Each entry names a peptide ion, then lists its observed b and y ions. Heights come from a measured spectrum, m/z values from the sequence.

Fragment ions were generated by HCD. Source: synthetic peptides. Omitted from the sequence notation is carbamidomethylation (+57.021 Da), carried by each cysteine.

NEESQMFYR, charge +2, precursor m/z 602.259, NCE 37
Mz:175.119; intensity:51; label:y1 / Mz:244.093; intensity:46; label:b2 / Mz:338.182; intensity:39; label:y2 / Mz:373.135; intensity:21; label:b3 / Mz:460.167; intensity:2; label:b4 / Mz:485.251; intensity:51; label:y3 / Mz:616.291; intensity:62; label:y4 / Mz:744.350; intensity:28; label:y5 / Mz:831.382; intensity:100; label:y6 / Mz:960.424; intensity:79; label:y7
Mz:1089.467; intensity:6; label:y8

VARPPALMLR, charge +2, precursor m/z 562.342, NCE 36
Mz:171.113; intensity:8; label:b2 / Mz:175.119; intensity:41; label:y1 / Mz:288.203; intensity:5; label:y2 / Mz:327.214; intensity:48; label:b3 / Mz:350.712; intensity:7; label:y6^2 / Mz:353.224; intensity:3; label:b7^2 / Mz:399.239; intensity:37; label:y7^2 / Mz:477.289; intensity:4; label:y8^2 / Mz:512.808; intensity:2; label:y9^2 / Mz:532.328; intensity:2; label:y4
Mz:592.357; intensity:9; label:b6 / Mz:603.365; intensity:3; label:y5 / Mz:700.417; intensity:19; label:y6 / Mz:705.441; intensity:22; label:b7 / Mz:797.470; intensity:100; label:y7 / Mz:836.481; intensity:21; label:b8 / Mz:949.565; intensity:10; label:b9

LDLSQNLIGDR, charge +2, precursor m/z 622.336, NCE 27
Mz:175.119; intensity:62; label:y1 / Mz:229.118; intensity:68; label:b2 / Mz:347.167; intensity:86; label:y3 / Mz:460.251; intensity:54; label:y4 / Mz:508.280; intensity:24; label:y9^2 / Mz:557.293; intensity:42; label:b5 / Mz:687.378; intensity:73; label:y6 / Mz:784.420; intensity:48; label:b7 / Mz:815.437; intensity:37; label:y7 / Mz:902.469; intensity:100; label:y8
Mz:1015.553; intensity:39; label:y9 / Mz:1130.580; intensity:31; label:y10

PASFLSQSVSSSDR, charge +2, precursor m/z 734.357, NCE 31
Mz:169.097; intensity:72; label:b2 / Mz:175.119; intensity:51; label:y1 / Mz:256.129; intensity:51; label:b3 / Mz:377.178; intensity:8; label:y3 / Mz:403.198; intensity:24; label:b4 / Mz:464.210; intensity:11; label:y4 / Mz:516.282; intensity:20; label:b5 / Mz:650.310; intensity:23; label:y6 / Mz:650.312; intensity:23; label:y12^2 / Mz:731.372; intensity:32; label:b7
Mz:737.342; intensity:43; label:y7 / Mz:865.401; intensity:26; label:y8 / Mz:952.433; intensity:100; label:y9 / Mz:1065.517; intensity:41; label:y10 / Mz:1299.618; intensity:35; label:y12 / Mz:1370.655; intensity:19; label:y13

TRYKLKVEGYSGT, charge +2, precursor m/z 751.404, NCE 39
Mz:120.066; intensity:75; label:y1 / Mz:177.087; intensity:26; label:y2 / Mz:258.156; intensity:59; label:b2 / Mz:395.750; intensity:43; label:b6^2 / Mz:421.219; intensity:44; label:b3 / Mz:445.285; intensity:27; label:b7^2 / Mz:509.806; intensity:31; label:b8^2 / Mz:538.317; intensity:17; label:b9^2 / Mz:549.314; intensity:86; label:b4 / Mz:619.848; intensity:21; label:b10^2
Mz:662.398; intensity:66; label:b5 / Mz:790.493; intensity:100; label:b6 / Mz:840.410; intensity:17; label:y8 / Mz:889.562; intensity:48; label:b7 / Mz:1018.604; intensity:38; label:b8

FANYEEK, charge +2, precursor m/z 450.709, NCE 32
Mz:147.113; intensity:15; label:y1 / Mz:219.113; intensity:40; label:b2 / Mz:276.155; intensity:43; label:y2 / Mz:333.156; intensity:7; label:b3 / Mz:405.198; intensity:21; label:y3 / Mz:568.261; intensity:34; label:y4 / Mz:625.262; intensity:1; label:b5 / Mz:682.304; intensity:91; label:y5 / Mz:753.341; intensity:100; label:y6

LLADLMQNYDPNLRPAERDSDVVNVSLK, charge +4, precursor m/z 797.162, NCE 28
Mz:147.113; intensity:25; label:y1 / Mz:227.175; intensity:71; label:b2 / Mz:260.197; intensity:12; label:y2 / Mz:298.213; intensity:6; label:b3 / Mz:347.229; intensity:16; label:y3 / Mz:413.239; intensity:37; label:b4 / Mz:526.324; intensity:11; label:b5 / Mz:616.336; intensity:6; label:y11^2 / Mz:670.364; intensity:73; label:y18^3 / Mz:708.706; intensity:6; label:y19^3
Mz:758.477; intensity:5; label:y7 / Mz:763.061; intensity:16; label:y20^3 / Mz:764.902; intensity:9; label:y14^2 / Mz:801.075; intensity:53; label:y21^3 / Mz:842.952; intensity:4; label:y15^2 / Mz:843.761; intensity:59; label:y22^3 / Mz:876.103; intensity:7; label:b23^3 / Mz:887.441; intensity:80; label:y23^3 / Mz:899.466; intensity:4; label:b8 / Mz:925.136; intensity:36; label:y24^3
Mz:963.478; intensity:35; label:y25^3 / Mz:987.157; intensity:100; label:y26^3 / Mz:1005.042; intensity:63; label:y18^2 / Mz:1024.852; intensity:8; label:y27^3 / Mz:1062.529; intensity:10; label:b9 / Mz:1144.088; intensity:5; label:y20^2

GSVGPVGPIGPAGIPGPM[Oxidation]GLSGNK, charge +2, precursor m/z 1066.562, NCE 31
Mz:147.113; intensity:1; label:y1 / Mz:244.129; intensity:1; label:b3 / Mz:261.156; intensity:2; label:y2 / Mz:301.151; intensity:3; label:b4 / Mz:318.177; intensity:5; label:y3 / Mz:398.203; intensity:1; label:b5 / Mz:405.209; intensity:13; label:y4 / Mz:497.272; intensity:7; label:b6 / Mz:554.293; intensity:4; label:b7 / Mz:575.315; intensity:6; label:y6
Mz:684.851; intensity:4; label:y15^2 / Mz:764.430; intensity:6; label:b9 / Mz:789.919; intensity:8; label:y17^2 / Mz:818.430; intensity:10; label:y18^2 / Mz:819.403; intensity:6; label:y8 / Mz:821.452; intensity:5; label:b10 / Mz:876.424; intensity:4; label:y9 / Mz:916.490; intensity:12; label:y20^2 / Mz:945.001; intensity:9; label:y21^2 / Mz:973.477; intensity:100; label:y10
Mz:989.541; intensity:4; label:b12 / Mz:1046.563; intensity:3; label:b13 / Mz:1086.561; intensity:5; label:y11 / Mz:1143.583; intensity:8; label:y12 / Mz:1159.647; intensity:10; label:b14 / Mz:1311.673; intensity:18; label:y14 / Mz:1368.694; intensity:24; label:y15 / Mz:1481.778; intensity:3; label:y16 / Mz:1578.831; intensity:10; label:y17 / Mz:1635.852; intensity:8; label:y18
Mz:1734.921; intensity:1; label:y19

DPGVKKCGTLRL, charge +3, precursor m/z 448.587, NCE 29
Mz:132.102; intensity:2; label:y1 / Mz:213.087; intensity:6; label:b2 / Mz:270.108; intensity:5; label:b3 / Mz:288.203; intensity:1; label:y2 / Mz:360.197; intensity:4; label:y6^2 / Mz:369.177; intensity:2; label:b4 / Mz:393.202; intensity:1; label:b7^2 / Mz:401.287; intensity:4; label:y3 / Mz:424.245; intensity:6; label:y7^2 / Mz:488.292; intensity:22; label:y8^2
Mz:502.335; intensity:4; label:y4 / Mz:537.826; intensity:14; label:y9^2 / Mz:559.356; intensity:11; label:y5 / Mz:566.337; intensity:100; label:y10^2 / Mz:614.863; intensity:15; label:y11^2 / Mz:625.367; intensity:1; label:b6 / Mz:719.387; intensity:12; label:y6 / Mz:847.482; intensity:6; label:y7 / Mz:975.577; intensity:1; label:y8

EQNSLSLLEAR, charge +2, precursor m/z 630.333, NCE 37
Mz:175.119; intensity:28; label:y1 / Mz:246.156; intensity:45; label:y2 / Mz:258.108; intensity:13; label:b2 / Mz:372.151; intensity:2; label:b3 / Mz:375.199; intensity:19; label:y3 / Mz:401.245; intensity:1; label:y7^2 / Mz:459.183; intensity:1; label:b4 / Mz:488.283; intensity:26; label:y4 / Mz:601.367; intensity:27; label:y5 / Mz:688.399; intensity:100; label:y6
Mz:801.483; intensity:33; label:y7 / Mz:888.515; intensity:27; label:y8 / Mz:1002.558; intensity:47; label:y9

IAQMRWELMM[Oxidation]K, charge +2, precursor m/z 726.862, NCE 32
Mz:147.113; intensity:53; label:y1 / Mz:185.128; intensity:21; label:b2 / Mz:294.148; intensity:57; label:y2 / Mz:313.187; intensity:17; label:b3 / Mz:425.189; intensity:24; label:y3 / Mz:444.228; intensity:5; label:b4 / Mz:458.229; intensity:19; label:b7^2 / Mz:514.771; intensity:14; label:b8^2 / Mz:538.273; intensity:15; label:y4 / Mz:600.329; intensity:19; label:b5
Mz:634.801; intensity:14; label:y9^2 / Mz:653.809; intensity:3; label:b10^2 / Mz:670.320; intensity:21; label:y10^2 / Mz:786.408; intensity:8; label:b6 / Mz:853.395; intensity:7; label:y6 / Mz:915.451; intensity:98; label:b7 / Mz:1009.496; intensity:5; label:y7 / Mz:1028.535; intensity:83; label:b8 / Mz:1140.536; intensity:11; label:y8 / Mz:1159.575; intensity:100; label:b9
Mz:1268.595; intensity:5; label:y9 / Mz:1306.610; intensity:18; label:b10 / Mz:1339.632; intensity:6; label:y10

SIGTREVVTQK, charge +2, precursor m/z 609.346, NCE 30
Mz:147.113; intensity:51; label:y1 / Mz:201.123; intensity:25; label:b2 / Mz:258.145; intensity:38; label:b3 / Mz:275.171; intensity:24; label:y2 / Mz:359.193; intensity:6; label:b4 / Mz:372.206; intensity:7; label:b7^2 / Mz:376.219; intensity:54; label:y3 / Mz:421.740; intensity:6; label:b8^2 / Mz:472.264; intensity:8; label:b9^2 / Mz:475.287; intensity:11; label:y4
Mz:480.777; intensity:5; label:y8^2 / Mz:509.288; intensity:22; label:y9^2 / Mz:515.294; intensity:4; label:b5 / Mz:536.293; intensity:1; label:b10^2 / Mz:565.830; intensity:5; label:y10^2 / Mz:574.356; intensity:5; label:y5 / Mz:644.336; intensity:10; label:b6 / Mz:703.398; intensity:1; label:y6 / Mz:743.405; intensity:39; label:b7 / Mz:842.473; intensity:100; label:b8
Mz:859.500; intensity:3; label:y7 / Mz:943.521; intensity:78; label:b9 / Mz:960.547; intensity:5; label:y8 / Mz:1017.569; intensity:30; label:y9 / Mz:1071.579; intensity:60; label:b10

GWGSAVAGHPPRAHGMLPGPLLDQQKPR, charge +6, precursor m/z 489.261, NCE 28
Mz:175.119; intensity:79; label:y1 / Mz:244.108; intensity:96; label:b2 / Mz:272.172; intensity:87; label:y2 / Mz:328.696; intensity:16; label:y5^2 / Mz:365.549; intensity:37; label:y9^3 / Mz:386.209; intensity:37; label:y6^2 / Mz:400.267; intensity:28; label:y3 / Mz:416.907; intensity:39; label:y11^3 / Mz:442.751; intensity:44; label:y7^2 / Mz:461.234; intensity:25; label:b14^3
Mz:480.241; intensity:17; label:b15^3 / Mz:499.293; intensity:57; label:y8^2 / Mz:528.325; intensity:33; label:y4 / Mz:547.819; intensity:100; label:y9^2 / Mz:558.267; intensity:14; label:b6 / Mz:576.330; intensity:77; label:y10^2 / Mz:624.857; intensity:72; label:y11^2 / Mz:656.384; intensity:52; label:y5 / Mz:703.390; intensity:27; label:y19^3 / Mz:719.858; intensity:17; label:b15^2
Mz:771.411; intensity:96; label:y6 / Mz:785.378; intensity:17; label:b16^2 / Mz:823.385; intensity:13; label:b9 / Mz:884.495; intensity:65; label:y7